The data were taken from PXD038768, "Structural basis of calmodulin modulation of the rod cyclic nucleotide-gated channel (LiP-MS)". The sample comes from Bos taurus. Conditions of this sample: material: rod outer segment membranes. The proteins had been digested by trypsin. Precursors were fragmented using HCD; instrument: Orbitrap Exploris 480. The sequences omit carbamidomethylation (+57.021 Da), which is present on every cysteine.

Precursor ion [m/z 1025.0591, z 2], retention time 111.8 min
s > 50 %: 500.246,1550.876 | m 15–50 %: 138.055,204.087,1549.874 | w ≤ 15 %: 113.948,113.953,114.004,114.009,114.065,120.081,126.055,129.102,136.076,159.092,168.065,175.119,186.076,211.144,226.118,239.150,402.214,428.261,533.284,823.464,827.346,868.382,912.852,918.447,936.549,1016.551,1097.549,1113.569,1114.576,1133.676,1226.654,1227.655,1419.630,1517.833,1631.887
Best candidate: VREDPLIIPVPASENPFR
Probability correct: 90%
Mass error: -0.9 ppm
Matched intensity: 43%
Bonds covered: 5 of 17
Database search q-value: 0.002
Species: Bos taurus
Termini: one end was not made by the enzyme
Order not fixed by the main ion series: V1-D4, P5-I7, P9-E14, N15-F17
Fragment ions:
175.119,y(1)
533.284,y(4)
1113.569,y(10)
1226.654,y(11)
1549.874,y(14)
500.246,b(4)
823.464,b(7)
936.549,b(8)
402.214,y(3)-NH3
239.150,b(2)-NH3
1016.551,precursor-NH3²⁺
120.081,immonium F
1114.576,y(10) 13C